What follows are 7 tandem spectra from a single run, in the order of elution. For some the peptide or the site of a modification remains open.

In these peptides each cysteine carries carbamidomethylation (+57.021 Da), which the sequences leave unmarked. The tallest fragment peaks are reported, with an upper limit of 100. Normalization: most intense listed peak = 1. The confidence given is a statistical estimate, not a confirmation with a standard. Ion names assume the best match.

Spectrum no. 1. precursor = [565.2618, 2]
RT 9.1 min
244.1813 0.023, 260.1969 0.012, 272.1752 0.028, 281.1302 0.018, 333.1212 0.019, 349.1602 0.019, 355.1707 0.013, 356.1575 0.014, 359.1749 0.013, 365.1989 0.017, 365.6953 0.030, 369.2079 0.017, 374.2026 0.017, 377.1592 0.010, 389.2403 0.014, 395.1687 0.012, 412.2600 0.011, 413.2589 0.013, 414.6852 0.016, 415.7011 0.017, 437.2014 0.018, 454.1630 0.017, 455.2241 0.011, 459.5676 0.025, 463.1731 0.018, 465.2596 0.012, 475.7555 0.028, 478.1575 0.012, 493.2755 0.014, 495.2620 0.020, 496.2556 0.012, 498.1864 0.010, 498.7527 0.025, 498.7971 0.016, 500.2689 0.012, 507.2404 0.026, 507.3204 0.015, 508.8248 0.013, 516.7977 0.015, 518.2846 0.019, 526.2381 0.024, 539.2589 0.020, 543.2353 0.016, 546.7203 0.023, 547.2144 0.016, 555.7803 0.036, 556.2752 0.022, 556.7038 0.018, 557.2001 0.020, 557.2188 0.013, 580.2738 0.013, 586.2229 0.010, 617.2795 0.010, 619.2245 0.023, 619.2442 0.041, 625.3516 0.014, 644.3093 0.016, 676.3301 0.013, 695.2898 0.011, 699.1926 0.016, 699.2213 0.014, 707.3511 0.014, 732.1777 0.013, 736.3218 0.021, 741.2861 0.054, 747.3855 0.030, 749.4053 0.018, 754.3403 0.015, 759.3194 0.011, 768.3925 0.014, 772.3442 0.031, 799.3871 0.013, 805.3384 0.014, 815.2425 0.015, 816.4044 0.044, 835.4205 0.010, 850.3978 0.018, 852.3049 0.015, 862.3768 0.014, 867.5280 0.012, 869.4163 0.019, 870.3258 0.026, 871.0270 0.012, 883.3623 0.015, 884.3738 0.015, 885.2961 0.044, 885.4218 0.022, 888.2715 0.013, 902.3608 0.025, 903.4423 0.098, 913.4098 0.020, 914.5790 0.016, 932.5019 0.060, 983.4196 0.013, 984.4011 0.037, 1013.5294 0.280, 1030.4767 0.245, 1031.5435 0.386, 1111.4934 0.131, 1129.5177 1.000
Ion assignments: 260.20 is y2, 365.20 is y6-H2O²⁺, 374.20 is y6²⁺, 389.24 is y3, 500.27 is y4-H2O, 518.28 is y4, 741.29 is b6, 747.39 is y6, 772.34 is b7-H3PO4, 816.40 is y7-H3PO4, 852.30 is b7-H2O, 870.33 is b7, 885.42 is b8-H3PO4, 903.44 is y8-H3PO4, 983.42 is b8, 984.40 is y8-NH3, 1129.52 is parent
Best match: KSS(ph)TQEEIK [toss-up, 45%]; or KS(ph)STQEEIK [toss-up, 40%]; or KSST(ph)QEEIK [long shot, 5%]
Too few site-determining ions to place the modification firmly.
Protein: Cofilin-2 (CFL2, Q9Y281)

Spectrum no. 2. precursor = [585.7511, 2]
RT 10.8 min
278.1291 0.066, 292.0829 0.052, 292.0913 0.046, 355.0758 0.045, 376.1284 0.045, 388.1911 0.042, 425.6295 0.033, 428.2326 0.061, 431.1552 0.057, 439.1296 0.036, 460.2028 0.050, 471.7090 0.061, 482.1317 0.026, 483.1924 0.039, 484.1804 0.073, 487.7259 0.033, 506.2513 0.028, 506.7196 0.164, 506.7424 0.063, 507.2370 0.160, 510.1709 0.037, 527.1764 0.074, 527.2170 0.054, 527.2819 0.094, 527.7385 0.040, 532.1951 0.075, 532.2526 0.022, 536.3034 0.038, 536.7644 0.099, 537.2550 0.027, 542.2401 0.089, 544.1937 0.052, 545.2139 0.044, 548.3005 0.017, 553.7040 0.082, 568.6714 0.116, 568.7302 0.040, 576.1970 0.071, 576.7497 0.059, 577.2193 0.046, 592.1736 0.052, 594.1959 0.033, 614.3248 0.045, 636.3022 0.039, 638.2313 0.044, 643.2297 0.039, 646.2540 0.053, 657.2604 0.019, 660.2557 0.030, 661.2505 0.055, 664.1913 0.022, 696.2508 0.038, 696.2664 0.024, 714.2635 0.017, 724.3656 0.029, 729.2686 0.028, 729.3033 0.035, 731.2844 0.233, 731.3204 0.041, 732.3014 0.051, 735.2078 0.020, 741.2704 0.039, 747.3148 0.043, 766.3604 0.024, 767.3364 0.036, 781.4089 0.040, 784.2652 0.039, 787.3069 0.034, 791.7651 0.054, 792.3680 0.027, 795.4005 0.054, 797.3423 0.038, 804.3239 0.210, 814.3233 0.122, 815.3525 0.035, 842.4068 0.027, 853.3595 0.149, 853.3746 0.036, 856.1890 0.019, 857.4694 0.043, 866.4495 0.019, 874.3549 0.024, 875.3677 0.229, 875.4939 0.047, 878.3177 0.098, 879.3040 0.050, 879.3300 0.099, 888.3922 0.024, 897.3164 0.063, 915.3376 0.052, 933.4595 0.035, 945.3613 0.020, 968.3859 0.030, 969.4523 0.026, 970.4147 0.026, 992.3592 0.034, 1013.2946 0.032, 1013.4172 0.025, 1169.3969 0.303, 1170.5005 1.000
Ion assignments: 278.13 is b3-H2O, 506.72 is y8²⁺, 507.24 is b6-H2O, 536.76 is parent-H3PO4²⁺, 542.24 is y9²⁺, 576.75 is parent-H2O²⁺, 646.25 is y4, 729.30 is y5-H2O, 747.31 is y5, 787.31 is y6-NH3, 804.32 is y6, 875.37 is y7, 879.30 is b8-H2O, 897.32 is b8, 1170.50 is parent
Best match: SAHAGTY(ph)EVR [near certain, 99%]
Share of listed intensity explained: 36%
Protein: Translocon-associated protein subunit delta (SSR4, P51571)
Order taken from the database: Y7-E8, V9-R10

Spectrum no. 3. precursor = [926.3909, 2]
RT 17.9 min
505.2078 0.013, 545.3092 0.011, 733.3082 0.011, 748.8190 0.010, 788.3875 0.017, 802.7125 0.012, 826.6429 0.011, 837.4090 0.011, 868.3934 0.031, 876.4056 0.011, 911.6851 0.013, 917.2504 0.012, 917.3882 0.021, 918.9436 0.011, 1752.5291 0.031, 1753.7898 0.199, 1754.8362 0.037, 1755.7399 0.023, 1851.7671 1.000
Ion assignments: 545.31 is y5, 788.39 is y7, 917.39 is parent-H2O²⁺, 1851.77 is parent
Best match: S(ph)SARLSQSS(ph)QDSSPVR [long shot, 10%]; or S(ph)SARLSQS(ph)SQDSSPVR [long shot, 5%]; or SS(ph)ARLSQSS(ph)QDSSPVR [long shot, 5%]; or S(ph)SARLS(ph)QSSQDSSPVR [long shot, 5%]
Too few site-determining ions to place the modification firmly.

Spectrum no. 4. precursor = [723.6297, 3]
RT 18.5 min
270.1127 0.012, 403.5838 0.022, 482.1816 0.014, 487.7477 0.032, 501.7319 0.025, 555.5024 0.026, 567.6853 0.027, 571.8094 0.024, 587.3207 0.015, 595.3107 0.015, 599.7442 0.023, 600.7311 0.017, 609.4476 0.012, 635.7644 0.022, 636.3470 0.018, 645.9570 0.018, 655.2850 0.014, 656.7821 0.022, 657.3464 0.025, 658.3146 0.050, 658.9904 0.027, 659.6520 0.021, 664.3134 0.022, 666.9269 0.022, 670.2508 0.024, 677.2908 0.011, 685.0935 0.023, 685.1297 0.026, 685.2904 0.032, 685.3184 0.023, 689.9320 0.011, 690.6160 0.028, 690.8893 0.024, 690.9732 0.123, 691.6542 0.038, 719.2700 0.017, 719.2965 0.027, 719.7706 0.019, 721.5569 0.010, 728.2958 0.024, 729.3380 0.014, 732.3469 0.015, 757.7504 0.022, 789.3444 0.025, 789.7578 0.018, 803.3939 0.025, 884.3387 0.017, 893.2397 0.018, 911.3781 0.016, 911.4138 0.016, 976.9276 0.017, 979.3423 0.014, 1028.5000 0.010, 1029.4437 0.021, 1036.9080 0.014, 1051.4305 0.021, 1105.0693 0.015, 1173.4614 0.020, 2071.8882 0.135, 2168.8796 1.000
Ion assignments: 690.97 is parent-H3PO4³⁺, 719.27 is b15²⁺, 719.77 is b15²⁺+i, 732.35 is y6, 803.39 is y7, 884.34 is y17²⁺, 1028.50 is y10, 2168.88 is parent
Best match: TGSRPS(ph)S(ph)HGGGGPAAAEEEVR [long shot, 20%]; or T(ph)GSRPSS(ph)HGGGGPAAAEEEVR [long shot, 10%]; or TGS(ph)RPSS(ph)HGGGGPAAAEEEVR [long shot, 10%]; or T(ph)GSRPS(ph)SHGGGGPAAAEEEVR [long shot, 10%]
Too few site-determining ions to place the modification firmly.

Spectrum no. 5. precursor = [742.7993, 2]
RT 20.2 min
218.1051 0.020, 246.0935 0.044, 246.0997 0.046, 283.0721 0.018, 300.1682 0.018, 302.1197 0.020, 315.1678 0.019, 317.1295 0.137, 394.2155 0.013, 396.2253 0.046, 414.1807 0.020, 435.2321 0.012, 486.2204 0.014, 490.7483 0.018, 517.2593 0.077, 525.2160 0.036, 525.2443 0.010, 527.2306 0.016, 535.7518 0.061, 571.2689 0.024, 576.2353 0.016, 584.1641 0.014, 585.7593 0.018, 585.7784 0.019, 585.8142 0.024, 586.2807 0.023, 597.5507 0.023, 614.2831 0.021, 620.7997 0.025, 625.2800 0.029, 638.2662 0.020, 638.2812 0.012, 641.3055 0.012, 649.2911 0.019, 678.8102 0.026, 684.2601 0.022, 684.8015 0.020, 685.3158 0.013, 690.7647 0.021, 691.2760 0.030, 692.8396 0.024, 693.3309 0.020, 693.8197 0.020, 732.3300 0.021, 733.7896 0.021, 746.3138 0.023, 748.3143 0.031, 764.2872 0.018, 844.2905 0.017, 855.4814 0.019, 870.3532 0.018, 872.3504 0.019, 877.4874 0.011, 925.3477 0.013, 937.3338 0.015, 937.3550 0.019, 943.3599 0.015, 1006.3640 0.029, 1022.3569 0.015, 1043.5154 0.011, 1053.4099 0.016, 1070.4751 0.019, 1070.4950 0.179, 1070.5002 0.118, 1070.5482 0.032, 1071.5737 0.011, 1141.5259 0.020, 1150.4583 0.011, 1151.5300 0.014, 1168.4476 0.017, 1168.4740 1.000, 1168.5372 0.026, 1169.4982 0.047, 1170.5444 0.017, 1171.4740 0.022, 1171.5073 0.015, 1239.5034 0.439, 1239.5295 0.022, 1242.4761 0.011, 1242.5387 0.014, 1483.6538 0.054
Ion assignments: 246.09 is b2, 317.13 is b3, 414.18 is b4, 517.26 is y5, 525.22 is b6-NH3, 535.75 is y11-H3PO4²⁺, 571.27 is y12-H3PO4²⁺, 576.24 is y11-NH3²⁺, 586.28 is y6-H3PO4, 641.31 is b7, 684.26 is y6, 693.82 is parent-H3PO4²⁺, 733.79 is parent-H2O²⁺, 746.31 is y7-H3PO4, 844.29 is y7, 870.35 is b9-H3PO4, 925.35 is y8-H2O, 943.36 is y8, 1053.41 is y10-H2O, 1070.50 is y11-H3PO4, 1141.53 is y12-H3PO4, 1150.46 is y11-H2O, 1168.47 is y11, 1239.50 is y12
Best match: NMAPGAVCS(ph)PGESK [near certain, 98%]
Share of listed intensity explained: 64%
Protein: 182 kDa tankyrase-1-binding protein (TNKS1BP1, Q9C0C2)
Order taken from the database: N1-M2, G5-A6, P10-K14

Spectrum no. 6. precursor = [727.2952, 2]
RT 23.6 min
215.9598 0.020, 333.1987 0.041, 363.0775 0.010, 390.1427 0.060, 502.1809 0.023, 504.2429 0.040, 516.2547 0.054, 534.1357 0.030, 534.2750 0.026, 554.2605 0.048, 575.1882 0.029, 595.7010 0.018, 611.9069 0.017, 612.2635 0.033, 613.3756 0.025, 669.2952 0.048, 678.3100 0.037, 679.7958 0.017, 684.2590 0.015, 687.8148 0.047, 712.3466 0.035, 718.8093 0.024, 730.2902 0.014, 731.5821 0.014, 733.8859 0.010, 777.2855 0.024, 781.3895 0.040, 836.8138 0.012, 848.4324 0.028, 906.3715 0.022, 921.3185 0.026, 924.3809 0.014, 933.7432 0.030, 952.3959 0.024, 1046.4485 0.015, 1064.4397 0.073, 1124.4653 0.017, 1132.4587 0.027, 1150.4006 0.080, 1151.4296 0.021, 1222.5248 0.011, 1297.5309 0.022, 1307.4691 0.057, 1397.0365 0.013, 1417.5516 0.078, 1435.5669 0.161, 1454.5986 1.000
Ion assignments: 390.14 is y2, 516.25 is b4-H2O, 534.28 is b4, 678.31 is parent-H3PO4²⁺, 777.29 is b5, 1046.45 is b8-H2O, 1064.44 is b8, 1150.40 is y8, 1307.47 is b9
Best match: RFTEY(ph)SSLY(ph)K [near certain, 98%]
Share of listed intensity explained: 17%
Order taken from the database: R1-F2, T3-E4, S6-L8

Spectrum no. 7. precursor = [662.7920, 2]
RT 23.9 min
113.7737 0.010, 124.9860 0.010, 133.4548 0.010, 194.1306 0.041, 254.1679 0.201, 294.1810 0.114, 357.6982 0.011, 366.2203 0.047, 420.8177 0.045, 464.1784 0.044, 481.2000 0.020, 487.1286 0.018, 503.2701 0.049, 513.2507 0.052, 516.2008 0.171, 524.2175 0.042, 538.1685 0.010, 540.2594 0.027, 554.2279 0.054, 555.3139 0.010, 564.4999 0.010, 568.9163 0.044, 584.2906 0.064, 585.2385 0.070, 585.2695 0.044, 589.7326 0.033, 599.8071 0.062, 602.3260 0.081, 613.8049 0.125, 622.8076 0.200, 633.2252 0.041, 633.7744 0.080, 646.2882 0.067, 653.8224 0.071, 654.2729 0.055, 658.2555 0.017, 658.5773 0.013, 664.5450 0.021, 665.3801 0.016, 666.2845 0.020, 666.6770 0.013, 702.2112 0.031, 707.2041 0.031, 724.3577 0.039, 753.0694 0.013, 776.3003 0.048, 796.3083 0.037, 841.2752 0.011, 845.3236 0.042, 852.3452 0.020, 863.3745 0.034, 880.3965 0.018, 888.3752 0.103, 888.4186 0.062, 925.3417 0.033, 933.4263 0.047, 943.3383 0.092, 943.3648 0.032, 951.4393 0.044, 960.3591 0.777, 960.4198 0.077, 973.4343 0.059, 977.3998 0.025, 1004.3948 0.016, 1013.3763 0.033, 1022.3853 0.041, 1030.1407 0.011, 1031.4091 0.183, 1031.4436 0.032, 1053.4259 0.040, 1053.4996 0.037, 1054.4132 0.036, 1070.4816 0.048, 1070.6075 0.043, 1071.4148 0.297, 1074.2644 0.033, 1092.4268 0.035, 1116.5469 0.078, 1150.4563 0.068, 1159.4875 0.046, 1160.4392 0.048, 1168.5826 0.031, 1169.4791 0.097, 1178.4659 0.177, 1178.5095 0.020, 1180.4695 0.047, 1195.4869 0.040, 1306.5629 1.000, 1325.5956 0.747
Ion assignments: 294.18 is y2, 513.25 is b5-H2O, 516.20 is b9²⁺, 584.29 is b6-H2O, 585.27 is b6-NH3, 589.73 is b10²⁺, 613.80 is parent-H3PO4²⁺, 654.27 is parent-NH3²⁺, 776.30 is y6-H2O, 845.32 is b7, 943.34 is b8-NH3, 960.36 is b8, 1013.38 is b9-H2O, 1031.41 is b9, 1071.41 is y9, 1150.46 is y10-H2O, 1160.44 is b10-H2O, 1178.47 is b10
Best match: RPGYGAY(ph)DAFK [likely, 80%]; or RPGY(ph)GAYDAFK [long shot, 10%]
Too few site-determining ions to place the modification firmly.
Protein: Eukaryotic translation initiation factor 2 subunit 1 (EIF2S1, P05198)

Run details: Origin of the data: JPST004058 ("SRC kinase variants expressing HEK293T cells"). Taxon: Homo sapiens. Digested with trypsin.